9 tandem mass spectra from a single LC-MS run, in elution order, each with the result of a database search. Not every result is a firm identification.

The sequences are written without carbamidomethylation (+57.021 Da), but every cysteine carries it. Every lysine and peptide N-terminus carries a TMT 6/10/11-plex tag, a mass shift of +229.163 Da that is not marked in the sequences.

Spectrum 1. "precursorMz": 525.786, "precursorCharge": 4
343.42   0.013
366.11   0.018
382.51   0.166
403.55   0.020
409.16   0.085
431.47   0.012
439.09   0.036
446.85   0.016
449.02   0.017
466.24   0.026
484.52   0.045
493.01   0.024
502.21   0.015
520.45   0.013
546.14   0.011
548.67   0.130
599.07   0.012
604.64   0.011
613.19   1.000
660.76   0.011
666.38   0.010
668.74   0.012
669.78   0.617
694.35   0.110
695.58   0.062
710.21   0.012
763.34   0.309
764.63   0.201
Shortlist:
1. VLSRPNAQELPS[Dehydrated]MYQR (confidence 85%)
Share of listed intensity explained: 84%
Cleavages seen: 5 of 15
Observed mass: 2099.115 Da
Peak identities: {"y6^2": 382.51, "y7^2": 439.09, "y3": 466.24, "b7^2": 484.52, "b8^2": 548.67, "b9^2": 613.19, "b10^2": 669.78, "y6": 763.34, "b5-H2O": 764.63}

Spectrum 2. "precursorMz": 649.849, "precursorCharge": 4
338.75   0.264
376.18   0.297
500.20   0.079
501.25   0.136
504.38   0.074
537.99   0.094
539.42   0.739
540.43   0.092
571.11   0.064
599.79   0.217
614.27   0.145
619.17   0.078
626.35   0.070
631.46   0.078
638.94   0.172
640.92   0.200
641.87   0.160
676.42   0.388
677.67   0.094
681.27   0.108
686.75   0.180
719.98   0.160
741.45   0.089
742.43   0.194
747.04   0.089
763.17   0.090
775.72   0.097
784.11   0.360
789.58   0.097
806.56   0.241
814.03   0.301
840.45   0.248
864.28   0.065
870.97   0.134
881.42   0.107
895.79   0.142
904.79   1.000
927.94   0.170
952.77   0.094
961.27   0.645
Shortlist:
1. ASLLQNESTNEQLQIHYK and a sodium ion in place of a proton (+21.982 Da), position not fixed by the fragments (confidence 90%)
Observed mass: 2595.367 Da
Peak identities: {"y3^2": 338.75, "y1": 376.18, "b3": 501.25, "y2": 539.42, "y2 iso1": 540.43, "b4": 614.27, "y13^3": 619.17, "y3": 676.42, "b11^2": 719.98, "b5": 742.43, "y10^2": 763.17, "b12^2": 784.11, "y4": 789.58, "y11^2": 806.56, "b13^2": 840.45, "y12^2": 870.97, "b14^2": 904.79, "y13^2": 927.94, "b15^2": 961.27}

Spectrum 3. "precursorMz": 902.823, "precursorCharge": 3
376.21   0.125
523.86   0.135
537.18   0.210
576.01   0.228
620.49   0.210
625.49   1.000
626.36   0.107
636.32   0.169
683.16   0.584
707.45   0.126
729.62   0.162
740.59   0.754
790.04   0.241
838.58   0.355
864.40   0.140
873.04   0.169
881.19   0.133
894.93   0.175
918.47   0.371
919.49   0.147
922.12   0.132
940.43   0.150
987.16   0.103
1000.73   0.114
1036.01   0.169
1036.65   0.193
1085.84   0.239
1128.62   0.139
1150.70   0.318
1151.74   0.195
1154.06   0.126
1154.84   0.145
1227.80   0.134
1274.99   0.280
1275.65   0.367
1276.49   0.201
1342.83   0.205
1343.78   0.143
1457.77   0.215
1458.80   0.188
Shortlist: not identified
Observed mass: 2705.447 Da

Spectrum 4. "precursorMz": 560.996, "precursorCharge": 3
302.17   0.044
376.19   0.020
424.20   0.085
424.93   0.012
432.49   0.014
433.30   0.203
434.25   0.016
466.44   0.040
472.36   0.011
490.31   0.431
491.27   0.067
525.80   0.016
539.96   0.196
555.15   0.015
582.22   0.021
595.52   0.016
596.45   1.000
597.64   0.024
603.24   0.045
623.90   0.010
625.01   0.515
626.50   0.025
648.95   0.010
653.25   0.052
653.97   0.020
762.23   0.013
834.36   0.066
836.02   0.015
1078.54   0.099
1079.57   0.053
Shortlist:
1. LGTAFDPFLGGK (confidence 99%)
Share of listed intensity explained: 93%
Cleavages seen: 6 of 11
Observed mass: 1679.966 Da
Termini: one end was not made by the enzyme
Peak identities: {"y4^2": 302.17, "y1": 376.19, "y6^2": 424.20, "y2": 433.30, "y2 iso1": 434.25, "b7^2": 466.44, "y3": 490.31, "y3 iso1": 491.27, "b8^2": 539.96, "b9^2": 596.45, "y4": 603.24, "b10^2": 625.01, "b11^2": 653.25, "b6": 834.36, "b8": 1078.54, "b8 iso1": 1079.57}

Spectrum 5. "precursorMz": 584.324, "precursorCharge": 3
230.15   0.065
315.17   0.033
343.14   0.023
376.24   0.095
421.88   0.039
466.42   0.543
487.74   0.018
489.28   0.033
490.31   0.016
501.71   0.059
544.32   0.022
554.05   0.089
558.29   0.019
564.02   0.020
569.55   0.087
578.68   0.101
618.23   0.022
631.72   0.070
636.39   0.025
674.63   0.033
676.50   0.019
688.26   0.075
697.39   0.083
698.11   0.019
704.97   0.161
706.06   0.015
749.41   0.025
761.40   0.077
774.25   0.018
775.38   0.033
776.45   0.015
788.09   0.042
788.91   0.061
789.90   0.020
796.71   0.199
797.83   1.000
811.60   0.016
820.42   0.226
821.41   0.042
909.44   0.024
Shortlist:
1. LFTNDCIFLK + a sodium ion in place of a proton (+21.982 Da) (site open) (confidence 40%)
Observed mass: 1749.950 Da
Peak identities: {"a1": 315.17, "b1": 343.14, "y1": 376.24, "b5^2": 421.88, "y2": 489.28, "b6^2": 501.71, "precursor-H2O^3": 578.68, "y3": 636.39, "y9^2": 704.97, "y4": 749.41, "y5": 909.44}

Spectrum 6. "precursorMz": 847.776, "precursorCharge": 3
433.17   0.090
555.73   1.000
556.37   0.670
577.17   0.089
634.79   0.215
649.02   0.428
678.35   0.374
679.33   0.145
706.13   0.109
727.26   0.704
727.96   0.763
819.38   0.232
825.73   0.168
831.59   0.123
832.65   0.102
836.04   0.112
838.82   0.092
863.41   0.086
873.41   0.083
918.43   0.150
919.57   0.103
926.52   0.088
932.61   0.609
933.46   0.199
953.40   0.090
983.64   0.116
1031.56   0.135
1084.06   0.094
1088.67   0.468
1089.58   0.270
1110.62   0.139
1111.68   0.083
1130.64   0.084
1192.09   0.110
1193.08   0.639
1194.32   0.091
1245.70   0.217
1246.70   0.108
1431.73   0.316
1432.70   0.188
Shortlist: no confident match
Observed mass: 2540.306 Da

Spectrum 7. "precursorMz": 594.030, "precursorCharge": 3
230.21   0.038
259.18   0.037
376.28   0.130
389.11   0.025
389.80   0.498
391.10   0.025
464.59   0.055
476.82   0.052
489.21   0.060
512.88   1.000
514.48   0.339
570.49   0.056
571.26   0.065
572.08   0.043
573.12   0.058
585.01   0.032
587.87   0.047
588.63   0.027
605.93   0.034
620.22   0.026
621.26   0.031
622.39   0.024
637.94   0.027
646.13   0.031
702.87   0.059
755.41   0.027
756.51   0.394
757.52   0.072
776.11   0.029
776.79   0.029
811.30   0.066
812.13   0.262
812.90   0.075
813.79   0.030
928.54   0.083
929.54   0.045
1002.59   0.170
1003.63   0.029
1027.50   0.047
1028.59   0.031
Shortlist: no confident match
Observed mass: 1779.068 Da

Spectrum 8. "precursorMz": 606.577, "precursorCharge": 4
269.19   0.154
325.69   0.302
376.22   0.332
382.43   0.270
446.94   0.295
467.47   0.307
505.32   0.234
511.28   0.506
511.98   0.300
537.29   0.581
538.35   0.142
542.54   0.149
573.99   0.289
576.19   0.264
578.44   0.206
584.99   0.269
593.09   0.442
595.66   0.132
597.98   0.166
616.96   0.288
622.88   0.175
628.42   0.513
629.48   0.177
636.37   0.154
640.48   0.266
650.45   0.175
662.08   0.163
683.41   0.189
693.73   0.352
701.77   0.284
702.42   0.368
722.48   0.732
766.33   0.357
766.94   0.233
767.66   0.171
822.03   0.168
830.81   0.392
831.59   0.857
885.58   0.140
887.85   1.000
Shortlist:
1. LGHILEEFATLQDEAEK + a sodium ion in place of a proton (+21.982 Da) (site open) (confidence 90%)
Observed mass: 2422.279 Da
Peak identities: {"b3^2": 269.19, "b4^2": 325.69, "y1": 376.22, "b5^2": 382.43, "b6^2": 446.94, "y2": 505.32, "b7^2": 511.28, "b3": 537.29, "b3 iso1": 538.35, "y7^2": 542.54, "y3": 576.19, "b8^2": 584.99, "y8^2": 593.09, "y9^2": 628.42, "b4": 650.45, "b10-H2O^2": 662.08, "y10^2": 701.77, "y11^2": 766.33, "y12-H2O^2": 822.03, "y12^2": 830.81, "y13^2": 887.85}

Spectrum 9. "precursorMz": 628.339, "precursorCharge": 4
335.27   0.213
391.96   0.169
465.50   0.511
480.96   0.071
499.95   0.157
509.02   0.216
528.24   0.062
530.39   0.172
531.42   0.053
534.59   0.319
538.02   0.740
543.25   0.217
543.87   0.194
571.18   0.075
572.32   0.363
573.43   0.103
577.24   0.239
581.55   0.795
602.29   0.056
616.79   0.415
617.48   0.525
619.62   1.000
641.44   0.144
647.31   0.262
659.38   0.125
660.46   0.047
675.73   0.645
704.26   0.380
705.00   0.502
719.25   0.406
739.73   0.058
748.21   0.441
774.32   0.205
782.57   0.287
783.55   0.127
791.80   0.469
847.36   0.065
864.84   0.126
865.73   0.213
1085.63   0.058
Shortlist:
1. SAALPIFSSFVSNWDEAT[Dehydrated]K (confidence 65%)
2. SAALPIFSSFVSNWDE[Dehydrated]ATK (confidence 10%)
Localization is not certain.
Observed mass: 2509.327 Da
Peak identities, assuming the first: {"b5^2": 335.27, "b6^2": 391.96, "y6^2": 480.96, "b8^2": 509.02, "y3": 530.39, "y3 iso1": 531.42, "y7^2": 538.02, "b9-H2O^2": 543.25, "b4": 572.32, "b4 iso1": 573.43, "y8^2": 581.55, "b10-H2O^2": 616.79, "y4-H2O or a5": 641.44, "y4": 659.38, "y4 iso1": 660.46, "b11^2": 675.73, "y10^2": 704.26, "b12^2": 719.25, "y11^2": 748.21, "y5": 774.32, "b6": 782.57, "b6 iso1": 783.55, "y12^2": 791.80, "y13^2": 864.84, "b9-H2O": 1085.63}

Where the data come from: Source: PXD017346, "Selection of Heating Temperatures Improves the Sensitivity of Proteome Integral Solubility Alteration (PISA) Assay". In terms of species, the sample is from Homo sapiens. Peptides were generated by digestion with trypsin. Mass spectrometer Orbitrap Fusion, fragmentation CID. Expect fragment mass errors of up to 0.5 m/z.